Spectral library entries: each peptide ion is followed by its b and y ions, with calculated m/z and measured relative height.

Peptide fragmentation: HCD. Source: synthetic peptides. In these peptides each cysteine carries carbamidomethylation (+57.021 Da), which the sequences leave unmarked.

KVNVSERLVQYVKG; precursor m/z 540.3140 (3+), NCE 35
204.1343/100 "y2"
228.1707/23 "b2"
303.2027/11 "y3"
342.2136/3 "b3"
407.2325/11 "b7++"
463.7745/13 "b8++"
466.2660/5 "y4"
513.3087/32 "b9++"
577.3380/90 "b10++"
589.8300/5 "y10++"
594.3246/4 "y5"
639.3643/7 "y11++"
658.8697/56 "b11++"
696.3857/29 "y12++"
708.4039/17 "b12++"
745.9199/33 "y13++"
772.4514/7 "b13++"
1025.6102/12 "b9"
1153.6688/6 "b10"
1316.7321/5 "b11"

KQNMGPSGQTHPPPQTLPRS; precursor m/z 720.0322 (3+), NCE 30
106.0499/1 "y1"
257.1608/4 "b2"
359.2037/4 "y3"
371.2037/3 "b3"
399.7271/10 "y7++"
448.2534/32 "y8++"
472.2878/1 "y4"
496.7798/100 "y9++"
502.2442/3 "b4"
515.2427/2 "b10++"
559.2657/3 "b5"
565.3093/5 "y10++"
573.3355/3 "y5"
583.7722/21 "b11++"
615.8331/1 "y11++"
632.2986/6 "b12++"
708.3731/6 "y13++"
743.3505/1 "b7"
751.8892/2 "y14++"
793.3806/2 "b15++"
798.4468/14 "y7"
800.4155/15 "y15++"
828.9263/30 "y16++"
894.4465/11 "y17++"
895.4996/24 "y8"
900.4465/2 "b17++"
928.4305/3 "b9"
951.4680/25 "y18++"
992.5524/59 "y9"
1015.4973/9 "y19++"
1029.4781/8 "b10"
1129.6113/2 "y10"
1166.5371/21 "b11"

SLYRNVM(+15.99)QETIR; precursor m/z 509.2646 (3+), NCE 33
175.1190/15 "y1"
201.1234/17 "b2"
288.2030/5 "y2"
317.6690/1 "b5++"
323.6796/1 "y5++"
367.2032/3 "b6++"
389.2507/23 "y3"
397.1973/3 "y6++"
440.7209/2 "b7++"
518.2933/21 "y4"
520.2878/4 "b4"
581.8035/11 "y9++"
634.3307/18 "b5"
646.3519/44 "y5"
663.3351/100 "y10++"
719.8772/6 "y11++"
733.3992/17 "b6"
793.3873/6 "y6"
880.4346/6 "b7"
1006.4986/1 "y8"

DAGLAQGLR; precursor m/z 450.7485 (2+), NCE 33
175.1190/25 "y1"
187.0713/31 "b2"
244.0928/47 "b3"
272.6637/1 "y5++"
288.2030/4 "y2"
345.2245/21 "y3"
357.1768/4 "b4"
473.2831/29 "y4"
544.3202/100 "y5"
657.4042/22 "y6"
714.4257/51 "y7"

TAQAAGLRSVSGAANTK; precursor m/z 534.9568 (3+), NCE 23
147.1128/1 "y1"
173.0921/24 "b2"
248.1605/1 "y2"
252.6425/1 "y5++"
281.1532/1 "y6++"
301.1506/10 "b3"
324.6692/3 "y7++"
362.2034/1 "y3"
372.1878/7 "b4"
374.2034/1 "y8++"
385.2194/2 "b8++"
428.7354/2 "b9++"
433.2405/1 "y4"
443.2249/5 "b5"
478.2696/9 "b10++"
495.7700/4 "y10++"
500.2463/1 "b6"
504.2776/1 "y5"
521.7856/1 "b11++"
550.2964/1 "b12++"
552.3120/4 "y11++"
561.2991/4 "y6"
580.8228/34 "y12++"
613.3304/1 "b7"
616.3413/46 "y13++"
648.3311/16 "y7"
651.8599/88 "y14++"
715.8892/100 "y15++"
747.3995/1 "y8"
751.4077/7 "y16++"
834.4316/2 "y9"
856.4636/1 "b9"
955.5320/1 "b10"

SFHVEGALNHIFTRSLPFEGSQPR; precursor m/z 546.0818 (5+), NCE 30
175.1190/14 "y1"
200.6188/2 "y3++"
244.1348/3 "y4++"
272.1717/69 "y2"
300.6425/2 "b5++"
372.1666/29 "b3"
400.2303/19 "y3"
459.2274/2 "y8++"
471.2350/12 "b4"
487.2623/24 "y4"
544.2838/100 "y5"
546.7647/22 "b10++"
566.2900/17 "b15+++"
600.2776/9 "b5"
603.3067/9 "b11++"
603.9847/75 "b16+++"
636.3356/11 "b17+++"
637.3360/3 "y11++"
657.2991/6 "b6"
673.3264/26 "y6"
685.3584/17 "b18+++"
687.8599/3 "y12++"
709.7080/7 "y19+++"
747.3798/8 "b20+++"
761.3940/33 "y13++"
776.3904/3 "b21+++"
785.7450/7 "y21+++"
817.9361/19 "y14++"
841.4203/3 "b8"
848.9313/9 "b15++"
905.4734/8 "b16++"
917.4476/10 "y8"
955.4632/10 "b9"

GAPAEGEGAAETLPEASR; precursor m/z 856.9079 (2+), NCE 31
129.0659/2 "b2"
175.1190/6 "y1"
226.1186/14 "b3"
262.1510/6 "y2"
297.1557/9 "b4"
333.1881/11 "y3"
426.1983/10 "b5"
483.2198/6 "b6"
559.2834/80 "y5"
612.2624/13 "b7"
672.3675/15 "y6"
740.3210/5 "b9"
773.4152/30 "y7"
792.8787/100 "y16++"
811.3581/4 "b10"
902.4578/36 "y8"
973.4949/48 "y9"
1044.5320/20 "y10"
1101.5535/69 "y11"
1230.5961/14 "y12"
1287.6176/64 "y13"
1416.6602/22 "y14"
1487.6973/12 "y15"

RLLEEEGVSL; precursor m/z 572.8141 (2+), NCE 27
132.1019/21 "y1"
219.1339/100 "y2"
270.1924/1 "b2"
318.2024/1 "y3"
321.1845/1 "b5++"
375.2238/1 "y4"
383.2765/4 "b3"
385.7058/4 "b6++"
414.2165/7 "b7++"
463.7507/2 "b8++"
504.2664/1 "y5"
507.2667/15 "b9++"
512.3191/7 "b4"
633.3090/1 "y6"
641.3617/8 "b5"
762.3516/1 "y7"
770.4043/14 "b6"
827.4258/59 "b7"
926.4942/100 "b8"
1013.5262/16 "b9"

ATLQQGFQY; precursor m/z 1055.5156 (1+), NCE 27
173.0921/11 "b2"
286.1761/9 "b3"
310.1397/42 "y2"
414.2347/81 "b4"
457.2082/16 "y3"
514.2296/8 "y4"
542.2933/87 "b5"
599.3148/61 "b6"
642.2882/100 "y5"
746.3832/79 "b7"
770.3468/34 "y6"
874.4418/39 "b8"
883.4308/14 "y7"
984.4785/2 "y8"

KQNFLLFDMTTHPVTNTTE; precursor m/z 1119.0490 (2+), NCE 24
257.1608/5 "b2"
371.2037/5 "b3"
464.1987/4 "y4"
518.2722/10 "b4"
565.2464/18 "y5"
631.3562/25 "b5"
744.4403/35 "b6"
761.3676/100 "y7"
836.9294/32 "b14++"
887.4532/23 "b15++"
891.5087/23 "b7"
898.4265/18 "y8"
944.4747/27 "b16++"
994.9986/39 "b17++"
999.4742/13 "y9"
1006.5356/29 "b8"
1045.5225/47 "b18++"
1055.0015/19 "y18++"
1100.5219/25 "y10"
1137.5762/12 "b9"
1231.5624/18 "y11"
1238.6238/8 "b10"
1339.6715/6 "b11"
1346.5892/14 "y12"
1476.7303/30 "b12"
1493.6577/11 "y13"
1606.7417/7 "y14"

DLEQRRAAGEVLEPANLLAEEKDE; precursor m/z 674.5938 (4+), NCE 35
148.0604/6 "y1"
229.1183/1 "b2"
263.0874/2 "y2"
314.1702/2 "b8+++"
360.6559/1 "y6++"
391.1823/17 "y3"
417.1980/1 "y7++"
520.2249/13 "y4"
563.7836/12 "b10++"
613.3178/16 "b11++"
614.8064/1 "y11++"
621.6622/8 "b17+++"
649.2675/12 "y5"
669.8599/24 "b12++"
734.3812/100 "b13++"
782.9075/2 "b14++"
818.4261/37 "b15++"
833.3887/16 "y7"
875.4476/98 "b16++"
931.9896/15 "b17++"
946.4728/2 "y8"
988.5316/2 "b18++"
1060.5157/1 "y9"

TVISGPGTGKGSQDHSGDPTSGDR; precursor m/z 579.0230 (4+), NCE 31
175.1190/6 "y1"
201.1234/10 "b2"
347.1674/2 "y3"
401.2395/3 "b4"
434.1994/2 "y4"
514.7232/5 "y10++"
515.2292/2 "y15+++"
534.2364/6 "y16+++"
586.9261/3 "y18+++"
619.2770/33 "y19+++"
632.2998/43 "y6"
638.2842/100 "y20+++"
656.3082/2 "b21+++"
667.2949/13 "y21+++"
704.9896/18 "y22+++"
708.2927/6 "y14++"
800.8510/7 "y16++"
804.3483/7 "y8"
851.3748/3 "y17++"
879.8855/5 "y18++"
891.3802/9 "y9"
928.4119/5 "y19++"
956.9226/13 "y20++"

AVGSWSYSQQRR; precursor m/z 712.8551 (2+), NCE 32
171.1128/85 "b2"
175.1190/100 "y1"
228.1343/40 "b3"
315.1663/31 "b4"
331.2201/5 "y2"
419.2199/12 "y6++"
459.2786/8 "y3"
462.7359/15 "y7++"
501.2456/8 "b5"
555.7756/28 "y8++"
599.2916/22 "y9++"
627.8024/77 "y10++"
674.3693/15 "y5"
677.3365/26 "y11++"
837.4326/21 "y6"
924.4646/24 "y7"
1110.5439/12 "y8"
1250.5913/35 "b11"
1254.5974/12 "y10"

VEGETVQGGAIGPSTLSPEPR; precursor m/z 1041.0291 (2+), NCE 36
175.1190/11 "y1"
229.1183/19 "b2"
272.1717/54 "y2"
286.1397/12 "b3"
415.1823/8 "b4"
516.2300/9 "b5"
585.2991/21 "y5"
698.3832/6 "y6"
743.3570/3 "b7"
799.4308/3 "y7"
983.5156/26 "y9"
1040.5371/100 "y10"
1153.6212/26 "y11"
1224.6583/9 "y12"
1281.6797/19 "y13"
1338.7012/61 "y14"
1466.7598/31 "y15"
1565.8282/10 "y16"
1666.8759/3 "y17"